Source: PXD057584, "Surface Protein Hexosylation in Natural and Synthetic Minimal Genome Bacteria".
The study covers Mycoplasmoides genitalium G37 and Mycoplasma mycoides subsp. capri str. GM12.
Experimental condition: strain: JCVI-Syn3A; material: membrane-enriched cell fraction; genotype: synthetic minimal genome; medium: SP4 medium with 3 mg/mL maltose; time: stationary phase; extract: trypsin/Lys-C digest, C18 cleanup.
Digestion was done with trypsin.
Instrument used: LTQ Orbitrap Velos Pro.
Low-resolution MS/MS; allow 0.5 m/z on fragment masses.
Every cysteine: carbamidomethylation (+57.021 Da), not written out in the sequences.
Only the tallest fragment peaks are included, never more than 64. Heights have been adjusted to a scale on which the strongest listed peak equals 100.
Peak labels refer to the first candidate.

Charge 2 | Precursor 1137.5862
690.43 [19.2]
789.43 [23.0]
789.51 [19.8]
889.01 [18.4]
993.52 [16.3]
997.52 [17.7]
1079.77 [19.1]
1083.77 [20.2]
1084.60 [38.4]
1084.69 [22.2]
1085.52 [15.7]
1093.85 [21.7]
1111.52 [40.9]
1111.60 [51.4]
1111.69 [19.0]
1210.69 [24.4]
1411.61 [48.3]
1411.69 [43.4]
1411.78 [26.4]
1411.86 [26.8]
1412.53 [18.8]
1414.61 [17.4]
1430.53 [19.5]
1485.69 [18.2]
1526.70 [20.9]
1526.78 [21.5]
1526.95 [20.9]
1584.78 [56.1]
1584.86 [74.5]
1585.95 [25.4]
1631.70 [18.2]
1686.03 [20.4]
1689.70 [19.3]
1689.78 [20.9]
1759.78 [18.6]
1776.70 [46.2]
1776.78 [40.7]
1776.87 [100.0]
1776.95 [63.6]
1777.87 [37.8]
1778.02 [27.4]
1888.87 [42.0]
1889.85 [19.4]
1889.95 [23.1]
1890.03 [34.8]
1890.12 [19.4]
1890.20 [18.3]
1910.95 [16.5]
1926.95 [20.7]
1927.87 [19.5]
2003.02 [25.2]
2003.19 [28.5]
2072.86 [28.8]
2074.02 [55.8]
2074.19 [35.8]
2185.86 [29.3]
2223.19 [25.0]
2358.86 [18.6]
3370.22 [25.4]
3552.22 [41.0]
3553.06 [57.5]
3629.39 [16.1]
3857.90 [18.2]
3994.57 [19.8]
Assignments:
1776.87: y16
1584.86: b15
2074.02: y19
1111.60: y10
1411.61: y13
2003.19: y18
1585.95: b15 isotope
1210.69: y11
789.43: y7
1526.78: y14
1689.78: y15
1686.03: b16
1890.12: y17
690.43: y6
1759.78: y16-17
889.01: y16^2
1485.69: b14
997.52: y9
1414.61: b13
1910.95: b18-17
First choice: TVALISYDNSVNHAVTELAEK (0.99)
PTMs: none | Precursor error: +1.7 ppm | Precursor neutral mass: 2273.158 Da